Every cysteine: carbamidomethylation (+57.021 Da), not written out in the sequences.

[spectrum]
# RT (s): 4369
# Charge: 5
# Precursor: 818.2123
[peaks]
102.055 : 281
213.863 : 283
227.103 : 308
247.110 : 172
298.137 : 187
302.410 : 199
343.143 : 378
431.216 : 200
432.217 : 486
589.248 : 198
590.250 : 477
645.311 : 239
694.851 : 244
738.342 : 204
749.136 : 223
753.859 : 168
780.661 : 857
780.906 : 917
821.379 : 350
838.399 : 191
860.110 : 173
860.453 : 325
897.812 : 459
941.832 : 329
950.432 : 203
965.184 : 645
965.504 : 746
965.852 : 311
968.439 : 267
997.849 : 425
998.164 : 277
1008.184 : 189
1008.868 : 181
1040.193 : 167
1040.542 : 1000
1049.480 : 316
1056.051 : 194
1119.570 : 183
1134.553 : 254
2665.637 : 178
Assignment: VHVSEEGTEPEAMLQVLGPKPALPAGTEDTAKEDAAN(+0.98)RK 35%; else another sequence or form 65%
Neutral mass: 4086.025 Da
Peaks accounted for:
imm. E 102.055
int PEA 298.137
b7 738.342
y14++ 753.859
b8-H2O 821.379
y25+++ 860.110
y26+++ 897.812
b9-H2O 950.432
y28+++ 965.184
b9 968.439
y29+++ 1008.184
y30+++ 1040.542
y22++ 1119.570

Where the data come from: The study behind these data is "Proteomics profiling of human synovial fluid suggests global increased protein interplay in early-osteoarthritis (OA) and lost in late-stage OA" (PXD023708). Species: Homo sapiens. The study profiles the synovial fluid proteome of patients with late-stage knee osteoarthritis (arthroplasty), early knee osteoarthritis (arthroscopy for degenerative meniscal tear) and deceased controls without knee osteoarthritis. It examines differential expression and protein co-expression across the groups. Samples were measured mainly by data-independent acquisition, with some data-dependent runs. The sample: material: synovial fluid; clinical group: knee osteoarthritis. Proteins were cut into peptides with trypsin. Acquisition: HCD on Q Exactive HF-X.